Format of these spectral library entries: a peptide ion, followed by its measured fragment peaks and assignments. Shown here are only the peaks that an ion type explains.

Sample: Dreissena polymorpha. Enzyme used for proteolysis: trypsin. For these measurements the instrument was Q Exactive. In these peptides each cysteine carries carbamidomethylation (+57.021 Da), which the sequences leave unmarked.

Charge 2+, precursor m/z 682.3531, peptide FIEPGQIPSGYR
101.071;76 imm(Q)
102.055;93 imm(E)
120.081;579 imm(F)
127.087;123 internal PG-CO
136.076;216 imm(Y)
155.082;25 internal PG
158.093;24 y1-NH3
175.119;319 y1
185.092;25 internal PS
186.087;109 internal GQ
209.092;35 internal EP-H2O
227.102;29 internal EP
233.165;853 a2
261.160;330 b2
283.140;440 internal PGQ
390.202;39 b3
396.226;107 internal PGQI
482.239;21 y4
487.754;81 y9++
562.262;109 y5-NH3
579.288;872 y5
692.374;183 y6
820.423;67 y7
864.457;80 b8-H2O
877.449;196 y8
957.479;23 y9-NH3
974.506;999 y9
1085.533;37 y10-H2O
1103.553;215 y10
Match probability: 99%